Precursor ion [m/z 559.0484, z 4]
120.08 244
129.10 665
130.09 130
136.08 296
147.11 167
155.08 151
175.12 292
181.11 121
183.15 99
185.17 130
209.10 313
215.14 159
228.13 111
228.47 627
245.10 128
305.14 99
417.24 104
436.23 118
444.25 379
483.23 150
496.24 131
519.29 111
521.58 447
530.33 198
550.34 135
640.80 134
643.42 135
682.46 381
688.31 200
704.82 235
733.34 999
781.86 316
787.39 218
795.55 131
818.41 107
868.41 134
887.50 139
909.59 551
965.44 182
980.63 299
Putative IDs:
- GKEDALVTKNLVPGESVYGEK 60%
- none of these 40%
Precursor neutral mass: 2232.164 Da
Peak annotations: y1 (147.11) | y4 (496.24) | y8 (868.41) | y9 (965.44) | y9++ (483.23) | y1-H2O (129.10) | y1-NH3 (130.09) | imm(Y) (136.08)
Apparently also in the isolation window: VKDTEDVPM[Oxidation]ILVGNK, charge 3, m/z 558.63; its peaks: y4 (417.24) | y5 (530.33) | b6 (688.31) | b7 (787.39) | y8 (887.50)

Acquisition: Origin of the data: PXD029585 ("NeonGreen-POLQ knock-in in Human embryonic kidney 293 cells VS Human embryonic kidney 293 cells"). Sample from Homo sapiens. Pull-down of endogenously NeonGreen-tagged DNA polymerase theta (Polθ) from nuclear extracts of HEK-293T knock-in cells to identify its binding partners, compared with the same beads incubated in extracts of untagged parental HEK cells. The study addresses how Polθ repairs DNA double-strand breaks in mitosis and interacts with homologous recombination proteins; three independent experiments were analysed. Sample details: strain: HEK-293T; material: nuclear extract; extract: mNeonGreen-Trap immunoprecipitation. Proteolysis was carried out with trypsin. Instrument: Orbitrap Exploris 480 (fragmentation by HCD).